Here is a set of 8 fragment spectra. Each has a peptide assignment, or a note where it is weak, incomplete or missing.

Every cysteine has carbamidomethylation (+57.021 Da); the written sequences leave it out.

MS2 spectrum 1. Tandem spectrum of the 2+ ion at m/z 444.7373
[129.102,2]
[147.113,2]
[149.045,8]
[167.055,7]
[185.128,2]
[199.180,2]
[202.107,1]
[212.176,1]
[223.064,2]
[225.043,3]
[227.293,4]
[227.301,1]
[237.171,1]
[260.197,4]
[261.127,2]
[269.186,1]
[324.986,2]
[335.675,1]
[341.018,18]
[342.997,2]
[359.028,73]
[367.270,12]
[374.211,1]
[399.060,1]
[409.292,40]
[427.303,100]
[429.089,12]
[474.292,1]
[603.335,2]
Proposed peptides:
- GDIEVDLK (80%)
- none of these (20%)
Peak labels: [(147.11, "y1"), (260.20, "y2"), (474.29, "y4"), (603.34, "y5"), (129.10, "y1-H2O")]

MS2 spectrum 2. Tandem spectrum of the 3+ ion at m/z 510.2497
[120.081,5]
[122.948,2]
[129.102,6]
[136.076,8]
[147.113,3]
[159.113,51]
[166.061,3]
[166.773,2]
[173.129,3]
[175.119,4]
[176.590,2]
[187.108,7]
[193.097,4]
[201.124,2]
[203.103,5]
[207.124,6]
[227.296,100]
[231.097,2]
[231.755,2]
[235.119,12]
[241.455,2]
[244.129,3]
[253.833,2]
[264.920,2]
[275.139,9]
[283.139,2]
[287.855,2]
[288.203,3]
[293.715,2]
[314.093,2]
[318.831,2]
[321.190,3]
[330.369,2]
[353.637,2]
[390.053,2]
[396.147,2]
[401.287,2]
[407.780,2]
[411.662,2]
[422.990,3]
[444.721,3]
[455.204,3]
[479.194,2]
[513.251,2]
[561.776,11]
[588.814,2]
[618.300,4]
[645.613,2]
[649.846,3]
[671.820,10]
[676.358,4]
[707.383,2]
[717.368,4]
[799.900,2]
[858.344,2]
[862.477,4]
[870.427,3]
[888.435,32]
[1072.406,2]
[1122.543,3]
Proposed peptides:
- SVGYPHPDW(ox)IWR (35%)
- SVGYPHPDWIW(ox)R (35%)
- none of these (30%)
The peaks do not settle the modification site.
Peak labels, assuming the first: [(175.12, "y1"), (676.36, "y4"), (888.44, "y6"), (444.72, "y6++"), (513.25, "y7++"), (1122.54, "y8"), (561.78, "y8++"), (671.82, "y10++"), (187.11, "b2"), (244.13, "b3"), (870.43, "y6-H2O"), (159.11, "a2"), (455.20, "GYPH internal"), (136.08, "immonium Y")]

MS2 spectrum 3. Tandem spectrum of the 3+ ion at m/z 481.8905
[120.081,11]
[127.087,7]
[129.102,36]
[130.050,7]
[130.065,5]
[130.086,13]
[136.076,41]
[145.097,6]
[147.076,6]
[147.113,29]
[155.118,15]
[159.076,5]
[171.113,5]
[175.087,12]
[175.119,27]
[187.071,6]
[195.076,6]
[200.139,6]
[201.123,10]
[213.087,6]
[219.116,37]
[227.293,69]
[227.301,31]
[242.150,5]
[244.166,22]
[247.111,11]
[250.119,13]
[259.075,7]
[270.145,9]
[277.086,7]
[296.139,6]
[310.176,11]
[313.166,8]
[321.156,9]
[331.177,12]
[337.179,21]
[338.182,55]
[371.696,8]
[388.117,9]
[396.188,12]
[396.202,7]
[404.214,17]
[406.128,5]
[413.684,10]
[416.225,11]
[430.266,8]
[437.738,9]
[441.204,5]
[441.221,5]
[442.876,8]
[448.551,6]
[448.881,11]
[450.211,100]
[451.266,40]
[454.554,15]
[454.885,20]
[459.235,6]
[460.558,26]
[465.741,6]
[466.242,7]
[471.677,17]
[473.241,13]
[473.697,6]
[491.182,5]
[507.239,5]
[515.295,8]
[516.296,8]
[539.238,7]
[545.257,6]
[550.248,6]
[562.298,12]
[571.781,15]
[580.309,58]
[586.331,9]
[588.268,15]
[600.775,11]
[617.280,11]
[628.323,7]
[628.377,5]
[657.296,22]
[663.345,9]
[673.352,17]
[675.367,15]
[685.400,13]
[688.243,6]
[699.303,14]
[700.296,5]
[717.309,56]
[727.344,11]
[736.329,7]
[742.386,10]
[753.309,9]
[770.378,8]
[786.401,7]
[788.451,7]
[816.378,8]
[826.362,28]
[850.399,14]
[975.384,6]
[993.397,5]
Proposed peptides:
- KW(ox)QEEM(ox)ELYR (75%)
- none of these (25%)
Peak labels: [(175.12, "y1"), (338.18, "y2"), (451.27, "y3"), (580.31, "y4"), (727.34, "y5"), (331.18, "b2"), (459.24, "b3"), (993.40, "b7"), (321.16, "y2-NH3"), (562.30, "y4-H2O"), (663.35, "y5-CH4SO"), (313.17, "b2-H2O"), (441.22, "b3-H2O"), (699.30, "b5-H2O"), (700.30, "b5-NH3"), (975.38, "b7-H2O"), (460.56, "prec-CH4SO+++"), (388.12, "EEM(ox)-H2O internal"), (406.13, "EEM(ox) internal"), (136.08, "immonium Y")]

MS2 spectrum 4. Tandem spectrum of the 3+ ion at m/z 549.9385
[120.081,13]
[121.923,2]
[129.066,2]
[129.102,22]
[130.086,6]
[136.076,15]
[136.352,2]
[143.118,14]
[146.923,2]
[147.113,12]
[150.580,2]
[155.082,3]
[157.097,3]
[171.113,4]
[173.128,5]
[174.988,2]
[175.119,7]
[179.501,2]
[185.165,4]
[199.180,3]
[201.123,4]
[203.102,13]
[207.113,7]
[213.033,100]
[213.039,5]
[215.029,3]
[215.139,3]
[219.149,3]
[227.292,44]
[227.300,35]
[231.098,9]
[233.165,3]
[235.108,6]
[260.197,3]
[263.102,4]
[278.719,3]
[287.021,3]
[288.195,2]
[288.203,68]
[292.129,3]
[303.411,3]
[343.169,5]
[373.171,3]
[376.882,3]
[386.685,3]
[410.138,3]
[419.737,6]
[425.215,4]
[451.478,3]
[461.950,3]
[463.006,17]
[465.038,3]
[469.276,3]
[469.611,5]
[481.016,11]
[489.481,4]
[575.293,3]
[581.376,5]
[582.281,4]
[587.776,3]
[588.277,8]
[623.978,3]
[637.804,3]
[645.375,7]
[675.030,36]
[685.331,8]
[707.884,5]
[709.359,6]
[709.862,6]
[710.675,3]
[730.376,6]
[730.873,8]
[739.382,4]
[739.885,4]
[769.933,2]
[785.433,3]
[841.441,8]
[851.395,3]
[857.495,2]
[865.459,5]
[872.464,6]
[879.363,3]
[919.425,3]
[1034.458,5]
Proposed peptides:
- TEAAIKN(deam)FSPYYSR (70%)
- none of these (30%)
Peak labels: [(175.12, "y1"), (425.22, "y3"), (588.28, "y4"), (685.33, "y5"), (343.17, "y5++"), (386.69, "y6++"), (919.43, "y7"), (1034.46, "y8"), (709.36, "y12++"), (231.10, "b2"), (373.17, "b4"), (203.10, "a2"), (120.08, "immonium F"), (136.08, "immonium Y"), (709.86, "y12++ 13C")]

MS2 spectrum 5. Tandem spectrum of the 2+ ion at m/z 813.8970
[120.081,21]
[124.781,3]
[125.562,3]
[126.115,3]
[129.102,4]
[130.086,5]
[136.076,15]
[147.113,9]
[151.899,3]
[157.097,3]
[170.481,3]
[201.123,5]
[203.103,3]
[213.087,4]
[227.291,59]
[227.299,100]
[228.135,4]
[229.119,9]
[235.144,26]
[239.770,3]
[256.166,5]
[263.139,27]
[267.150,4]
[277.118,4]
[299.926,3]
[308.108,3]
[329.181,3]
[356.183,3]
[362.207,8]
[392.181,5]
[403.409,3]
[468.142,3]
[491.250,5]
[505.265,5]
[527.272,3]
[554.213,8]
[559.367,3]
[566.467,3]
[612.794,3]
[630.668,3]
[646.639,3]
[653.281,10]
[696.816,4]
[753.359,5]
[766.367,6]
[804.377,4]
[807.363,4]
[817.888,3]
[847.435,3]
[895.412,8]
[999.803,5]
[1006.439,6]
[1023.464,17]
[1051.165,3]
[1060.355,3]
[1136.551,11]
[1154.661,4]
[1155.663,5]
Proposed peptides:
- VYVELQELVM(diox)DEK (90%)
Peak labels: [(147.11, "y1"), (554.21, "y4"), (653.28, "y5"), (766.37, "y6"), (895.41, "y7"), (1023.46, "y8"), (1136.55, "y9"), (263.14, "b2"), (362.21, "b3"), (491.25, "b4"), (129.10, "y1-H2O"), (130.09, "y1-NH3"), (1006.44, "y8-NH3"), (235.14, "a2"), (392.18, "YVE internal"), (505.27, "YVEL internal"), (136.08, "immonium Y")]

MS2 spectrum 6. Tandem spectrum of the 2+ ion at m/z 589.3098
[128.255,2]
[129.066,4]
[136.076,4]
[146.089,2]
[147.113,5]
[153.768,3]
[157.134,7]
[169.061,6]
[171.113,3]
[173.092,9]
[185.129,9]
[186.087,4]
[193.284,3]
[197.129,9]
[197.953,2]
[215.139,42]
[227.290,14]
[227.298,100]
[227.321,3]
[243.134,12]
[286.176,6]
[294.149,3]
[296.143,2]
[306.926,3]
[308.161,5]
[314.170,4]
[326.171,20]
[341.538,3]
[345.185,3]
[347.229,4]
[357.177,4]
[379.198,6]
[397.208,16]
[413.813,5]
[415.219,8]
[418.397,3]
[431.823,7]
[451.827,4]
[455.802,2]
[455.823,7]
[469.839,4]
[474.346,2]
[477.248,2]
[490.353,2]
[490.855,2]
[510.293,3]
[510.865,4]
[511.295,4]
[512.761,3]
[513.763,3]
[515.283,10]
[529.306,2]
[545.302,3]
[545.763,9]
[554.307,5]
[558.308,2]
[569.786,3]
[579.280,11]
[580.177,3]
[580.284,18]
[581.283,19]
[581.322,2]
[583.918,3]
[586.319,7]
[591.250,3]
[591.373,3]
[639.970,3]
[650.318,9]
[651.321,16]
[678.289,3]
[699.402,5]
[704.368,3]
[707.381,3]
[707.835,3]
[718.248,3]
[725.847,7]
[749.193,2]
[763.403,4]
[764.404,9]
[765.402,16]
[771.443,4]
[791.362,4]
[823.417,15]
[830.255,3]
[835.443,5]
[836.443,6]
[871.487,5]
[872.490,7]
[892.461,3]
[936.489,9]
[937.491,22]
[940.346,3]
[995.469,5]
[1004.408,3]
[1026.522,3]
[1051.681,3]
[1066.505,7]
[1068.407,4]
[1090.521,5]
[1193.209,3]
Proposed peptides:
- EITALAPSTM(ox)K (65%)
- EITALAP(ox)STMK (5%)
- none of these (30%)
The peaks do not settle the modification site.
Peak labels, assuming the first: [(147.11, "y1"), (294.15, "y2"), (579.28, "y5"), (650.32, "y6"), (763.40, "y7"), (243.13, "b2"), (415.22, "b4"), (515.28, "y5-CH4SO"), (586.32, "y6-CH4SO"), (699.40, "y7-CH4SO"), (871.49, "y9-CH4SO"), (326.17, "b3-H2O"), (397.21, "b4-H2O"), (510.29, "b5-H2O"), (215.14, "a2"), (286.18, "ITA internal"), (357.18, "APST internal")]

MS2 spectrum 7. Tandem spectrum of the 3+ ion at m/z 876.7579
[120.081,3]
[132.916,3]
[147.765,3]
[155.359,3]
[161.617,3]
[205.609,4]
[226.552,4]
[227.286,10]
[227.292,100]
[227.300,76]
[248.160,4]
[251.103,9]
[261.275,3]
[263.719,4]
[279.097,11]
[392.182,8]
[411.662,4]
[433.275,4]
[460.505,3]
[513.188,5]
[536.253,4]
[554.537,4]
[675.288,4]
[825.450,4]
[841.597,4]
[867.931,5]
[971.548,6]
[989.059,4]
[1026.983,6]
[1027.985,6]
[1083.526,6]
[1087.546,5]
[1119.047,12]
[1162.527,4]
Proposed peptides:
- DYIALNEDLRSWTAADM(diox)AAQITK (20%)
- DYIALNEDLRSW(diox)TAADMAAQITK (15%)
- none of these (65%)
The peaks do not settle the modification site.
Peak labels, assuming the first: [(248.16, "y2"), (1026.98, "y18++"), (1083.53, "y19++"), (1119.05, "y20++"), (279.10, "b2"), (392.18, "b3"), (251.10, "a2")]

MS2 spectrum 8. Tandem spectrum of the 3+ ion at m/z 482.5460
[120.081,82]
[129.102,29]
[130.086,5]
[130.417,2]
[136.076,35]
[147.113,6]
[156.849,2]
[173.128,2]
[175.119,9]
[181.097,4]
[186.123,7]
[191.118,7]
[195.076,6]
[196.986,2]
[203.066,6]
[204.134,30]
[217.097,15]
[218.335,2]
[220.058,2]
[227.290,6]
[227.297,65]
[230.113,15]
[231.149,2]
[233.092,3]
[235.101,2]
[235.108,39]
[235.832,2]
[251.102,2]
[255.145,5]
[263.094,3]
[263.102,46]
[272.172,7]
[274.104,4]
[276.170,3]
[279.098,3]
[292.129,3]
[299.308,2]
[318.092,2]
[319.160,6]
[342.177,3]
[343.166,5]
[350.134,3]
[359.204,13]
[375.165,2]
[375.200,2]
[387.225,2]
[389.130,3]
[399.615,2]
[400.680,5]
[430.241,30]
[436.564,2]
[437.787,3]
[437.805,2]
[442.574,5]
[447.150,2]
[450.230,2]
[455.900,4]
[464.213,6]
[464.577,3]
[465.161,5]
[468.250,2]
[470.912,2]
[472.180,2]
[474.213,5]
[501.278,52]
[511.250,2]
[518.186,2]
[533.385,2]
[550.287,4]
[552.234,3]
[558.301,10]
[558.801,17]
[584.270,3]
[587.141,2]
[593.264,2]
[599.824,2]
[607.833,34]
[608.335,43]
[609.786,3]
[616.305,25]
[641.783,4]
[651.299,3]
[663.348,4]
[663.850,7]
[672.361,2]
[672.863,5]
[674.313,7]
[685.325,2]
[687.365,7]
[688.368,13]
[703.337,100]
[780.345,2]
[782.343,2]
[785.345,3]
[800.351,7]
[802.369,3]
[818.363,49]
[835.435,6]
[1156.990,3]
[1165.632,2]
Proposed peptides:
- YDGKW(ox)EVEEM(ox)K (40%)
- none of these (60%)
Peak labels: [(147.11, "y1"), (552.23, "y4"), (651.30, "y5"), (780.35, "y6"), (584.27, "y9++"), (641.78, "y10++"), (279.10, "b2"), (464.21, "b4"), (129.10, "y1-H2O"), (130.09, "y1-NH3"), (609.79, "y10-CH4SO++"), (251.10, "a2"), (136.08, "immonium Y")]

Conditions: Sample organism: Homo sapiens. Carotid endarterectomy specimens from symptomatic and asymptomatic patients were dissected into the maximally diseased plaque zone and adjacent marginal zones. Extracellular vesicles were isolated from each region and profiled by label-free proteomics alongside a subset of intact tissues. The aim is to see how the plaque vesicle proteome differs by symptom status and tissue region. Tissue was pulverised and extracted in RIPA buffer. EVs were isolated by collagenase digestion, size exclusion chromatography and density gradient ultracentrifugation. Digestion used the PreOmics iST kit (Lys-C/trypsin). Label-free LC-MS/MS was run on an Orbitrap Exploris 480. Digestion: trypsin. Recorded with HCD fragmentation (instrument: Orbitrap Exploris 480).